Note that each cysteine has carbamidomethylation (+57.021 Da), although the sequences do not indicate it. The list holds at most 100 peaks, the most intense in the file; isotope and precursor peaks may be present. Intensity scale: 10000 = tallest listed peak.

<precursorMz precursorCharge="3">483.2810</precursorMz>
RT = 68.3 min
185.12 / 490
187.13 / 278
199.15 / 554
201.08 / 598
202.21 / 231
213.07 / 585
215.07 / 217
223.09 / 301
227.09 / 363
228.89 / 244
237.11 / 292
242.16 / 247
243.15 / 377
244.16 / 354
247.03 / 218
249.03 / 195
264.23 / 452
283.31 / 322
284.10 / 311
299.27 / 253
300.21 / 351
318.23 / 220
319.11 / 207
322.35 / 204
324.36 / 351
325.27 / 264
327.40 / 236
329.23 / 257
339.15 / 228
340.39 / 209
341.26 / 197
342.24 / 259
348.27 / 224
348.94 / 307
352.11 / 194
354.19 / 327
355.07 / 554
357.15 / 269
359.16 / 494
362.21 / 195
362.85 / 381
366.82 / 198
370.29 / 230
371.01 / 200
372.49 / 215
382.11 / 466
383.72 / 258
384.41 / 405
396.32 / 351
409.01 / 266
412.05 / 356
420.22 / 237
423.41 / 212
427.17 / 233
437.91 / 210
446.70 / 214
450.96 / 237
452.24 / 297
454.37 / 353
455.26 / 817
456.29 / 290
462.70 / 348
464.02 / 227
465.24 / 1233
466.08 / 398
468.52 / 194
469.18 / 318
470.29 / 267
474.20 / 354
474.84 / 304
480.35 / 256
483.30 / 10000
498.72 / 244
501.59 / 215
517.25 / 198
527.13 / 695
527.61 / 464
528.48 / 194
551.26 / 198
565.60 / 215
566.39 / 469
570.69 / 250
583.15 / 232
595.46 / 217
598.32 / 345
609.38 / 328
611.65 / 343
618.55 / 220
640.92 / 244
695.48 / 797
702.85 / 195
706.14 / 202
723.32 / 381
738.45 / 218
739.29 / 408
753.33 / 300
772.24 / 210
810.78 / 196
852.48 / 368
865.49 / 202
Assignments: y(3) +PSR at 359.16; y(5) +PA at 527.13; y(5)(2+) at 264.23; y(6) +A at 598.32; y(7) +P at 695.48; y(7)(2+) at 348.27; y(8)(2+) +A at 383.72; y(9) +V at 865.49; b(2) +AL at 185.12; b(8) at 753.33
First choice: ALVDLAVAPAPAPSR
Confidence in the match: confident, 99%
PTMs: none
Theoretical neutral mass: 1446.8195 Da
Precursor error: +1.2 ppm
Bonds covered: 7 of 14
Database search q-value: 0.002
Protein: Protein HGH1 homolog (Hgh1, Q8C3I8)

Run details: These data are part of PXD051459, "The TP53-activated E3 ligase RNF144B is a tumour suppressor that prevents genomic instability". Species of origin: Mus musculus. Sample details: material: oncogene-expressing (E1A, HRas G12V) mouse embryonic fibroblasts; genotype: control shRNA (Renilla); medium: DMEM with 10% FBS. Protein digestion was performed with trypsin. The instrument was Orbitrap Eclipse, and the fragmentation method was HCD. Fragments were measured at unit resolution, so match them within 0.5 m/z.